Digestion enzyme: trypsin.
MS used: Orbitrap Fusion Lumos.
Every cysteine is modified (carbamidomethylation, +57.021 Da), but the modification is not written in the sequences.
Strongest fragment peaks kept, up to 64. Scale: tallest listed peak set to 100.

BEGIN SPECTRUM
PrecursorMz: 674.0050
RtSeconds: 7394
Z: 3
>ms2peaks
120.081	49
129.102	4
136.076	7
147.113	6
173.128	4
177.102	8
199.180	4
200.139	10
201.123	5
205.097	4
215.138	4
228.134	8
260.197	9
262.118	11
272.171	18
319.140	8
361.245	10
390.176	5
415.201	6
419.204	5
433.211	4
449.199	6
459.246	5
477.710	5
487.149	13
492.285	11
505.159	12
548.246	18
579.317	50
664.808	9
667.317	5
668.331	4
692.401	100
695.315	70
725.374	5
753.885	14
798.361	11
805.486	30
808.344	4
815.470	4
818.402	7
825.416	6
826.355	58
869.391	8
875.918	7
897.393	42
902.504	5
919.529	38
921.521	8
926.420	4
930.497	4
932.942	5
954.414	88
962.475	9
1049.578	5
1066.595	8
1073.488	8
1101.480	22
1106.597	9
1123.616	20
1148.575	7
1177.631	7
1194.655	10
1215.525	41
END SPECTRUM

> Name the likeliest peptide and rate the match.
RFDEFMAGFNIISMTLK - very strong

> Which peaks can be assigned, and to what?
120.081: immonium F, 129.102: y1-H2O, 147.113: y1, 173.128: internal IS-CO, 177.102: internal GF-CO, 200.139: internal NI-CO, 201.123: internal IS, 205.097: internal GF, 215.138: internal TL, 228.134: internal NI, 260.197: y2, 262.118: internal FN, 319.140: internal GFN, 361.245: y3, 390.176: internal AGFN, 419.204: b3, 433.211: internal ISMT, 449.199: b7++, 477.710: b8++, 492.285: y4, 548.246: b4, 579.317: y5, 664.808: b11++, 667.317: a5, 668.331: p-NH3+++, 692.401: y6, 695.315: b5, 798.361: a6, 805.486: y7, 808.344: b6-H2O, 826.355: b6, 897.393: b7, 902.504: y8-NH3, 919.529: y8, 926.420: a8, 954.414: b8, 1049.578: y9-NH3, 1066.595: y9, 1073.488: a9, 1101.480: b9, 1106.597: y10-NH3, 1123.616: y10, 1177.631: y11-NH3, 1194.655: y11, 1215.525: b10

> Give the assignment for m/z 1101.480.
m/z 1101.480 is due to b9, that is, the first 9 residues (RFDEFMAGF), charge 1+.